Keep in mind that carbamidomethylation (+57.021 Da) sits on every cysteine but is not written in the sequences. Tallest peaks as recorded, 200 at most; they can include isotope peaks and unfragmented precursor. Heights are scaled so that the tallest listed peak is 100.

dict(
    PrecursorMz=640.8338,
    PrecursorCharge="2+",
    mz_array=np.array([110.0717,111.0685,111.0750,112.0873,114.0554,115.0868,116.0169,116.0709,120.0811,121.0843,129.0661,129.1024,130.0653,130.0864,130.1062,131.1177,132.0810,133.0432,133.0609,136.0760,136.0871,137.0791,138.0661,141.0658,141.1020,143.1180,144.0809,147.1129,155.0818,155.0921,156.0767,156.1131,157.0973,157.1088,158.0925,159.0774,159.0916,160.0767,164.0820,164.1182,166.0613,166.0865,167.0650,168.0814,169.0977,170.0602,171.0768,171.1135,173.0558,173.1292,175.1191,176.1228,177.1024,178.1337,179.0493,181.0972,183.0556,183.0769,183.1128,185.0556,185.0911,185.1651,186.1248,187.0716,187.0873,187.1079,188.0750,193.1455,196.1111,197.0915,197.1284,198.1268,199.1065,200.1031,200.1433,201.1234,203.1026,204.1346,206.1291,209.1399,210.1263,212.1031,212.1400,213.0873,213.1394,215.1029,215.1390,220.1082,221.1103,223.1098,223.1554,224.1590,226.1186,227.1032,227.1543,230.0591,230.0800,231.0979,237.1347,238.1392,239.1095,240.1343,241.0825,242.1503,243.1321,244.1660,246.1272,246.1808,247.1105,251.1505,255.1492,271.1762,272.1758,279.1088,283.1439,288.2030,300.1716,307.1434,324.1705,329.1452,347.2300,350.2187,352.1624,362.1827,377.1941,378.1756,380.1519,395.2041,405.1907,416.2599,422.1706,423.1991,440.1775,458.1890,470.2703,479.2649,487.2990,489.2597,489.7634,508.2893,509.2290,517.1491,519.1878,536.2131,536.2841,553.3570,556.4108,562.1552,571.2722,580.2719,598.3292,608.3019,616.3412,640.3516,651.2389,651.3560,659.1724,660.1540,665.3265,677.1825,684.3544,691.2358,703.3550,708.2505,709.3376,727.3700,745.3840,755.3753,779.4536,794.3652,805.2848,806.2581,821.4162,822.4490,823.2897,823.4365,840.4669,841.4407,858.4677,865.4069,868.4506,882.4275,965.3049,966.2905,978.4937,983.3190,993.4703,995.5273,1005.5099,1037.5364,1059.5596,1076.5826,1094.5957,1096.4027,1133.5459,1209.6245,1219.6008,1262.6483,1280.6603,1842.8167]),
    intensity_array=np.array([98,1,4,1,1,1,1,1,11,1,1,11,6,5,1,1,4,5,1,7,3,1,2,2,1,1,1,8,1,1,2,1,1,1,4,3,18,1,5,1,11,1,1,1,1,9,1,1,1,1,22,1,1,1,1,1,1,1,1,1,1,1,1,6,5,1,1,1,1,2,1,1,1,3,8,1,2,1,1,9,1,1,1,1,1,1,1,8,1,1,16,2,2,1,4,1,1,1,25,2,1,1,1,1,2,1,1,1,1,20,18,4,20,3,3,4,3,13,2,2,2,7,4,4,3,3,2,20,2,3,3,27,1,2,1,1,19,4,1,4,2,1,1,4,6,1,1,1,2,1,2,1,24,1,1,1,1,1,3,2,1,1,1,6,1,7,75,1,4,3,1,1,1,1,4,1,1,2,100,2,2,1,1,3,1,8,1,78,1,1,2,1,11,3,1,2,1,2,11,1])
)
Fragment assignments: 858.47 [y7]; 110.07 [imm H]; 995.53 [y8]; 745.38 [y6]; 423.20 [b4]; 237.13 [internal-VH]; 616.34 [y5]; 175.12 [y1]; 251.15 [internal-HL]; 395.20 [a4]; 487.30 [y4]; 223.16 [internal-HL-CO]; 1280.66 [prec]; 1094.60 [y9]; 209.14 [internal-VH-CO]; 350.22 [internal-VHL]; 727.37 [y6-H2O]; 536.28 [b5]; 187.07 [b2]; 352.16 [internal-DVH]; 158.09 [y1-NH3]; 508.29 [a5]; 111.08 [imm H isotope]; 271.18 [y2-NH3]; 489.26 [y8-H2O++]; 288.20 [y2]; 665.33 [b6]; 200.10 [internal-AQ]; 794.37 [b7]; 159.08 [a2]; 416.26 [y3]; 238.14 [internal-VH isotope]; 841.44 [y7-NH3]; 329.15 [internal-EAQ]; 405.19 [b4-H2O]; 1209.62 [y10]; 598.33 [y5-H2O]; 865.41 [b8]; 243.13 [internal-LE]; 224.16 [internal-HL-CO isotope]; 458.19 [internal-EEAQ]; 978.49 [y8-NH3]; 470.27 [y4-NH3]; 489.76 [y8-H2O++ isotope]; 993.47 [b9]; 112.09 [imm R-NH3]; 187.11 [internal-DV-CO]; 176.12 [y1 isotope]; 479.26 [internal-VHLE]; 215.14 [internal-LE-CO]; 1076.58 [y9-H2O]; 215.10 [internal-DV]; 157.11 [y1-H2O]; 242.15 [internal-QI]; 188.08 [b2 isotope]
Best candidate: ADVHLEEAQIR (99%)
Elemental formula: C54H89N17O19
Calculated mass: 1279.6521 Da
Intensity explained: 66%
Bonds covered: 10 of 10
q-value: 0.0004
Measured neutral mass: 1279.653 Da

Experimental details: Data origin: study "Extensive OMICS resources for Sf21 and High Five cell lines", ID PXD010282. Species in the dataset: Spodoptera frugiperda and Trichoplusia ni. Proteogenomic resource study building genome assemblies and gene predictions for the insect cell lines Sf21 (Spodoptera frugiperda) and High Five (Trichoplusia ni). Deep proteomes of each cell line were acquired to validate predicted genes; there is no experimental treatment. Sample details: strain: Sf21; material: cells; extract: tryptic peptides, high pH reversed-phase prefractionated; method: MaxQuant Andromeda peak list, HCD FTMS. Protease for the digest: trypsin. Where isotope peaks gave a fragment's charge, it was converted to its singly charged m/z.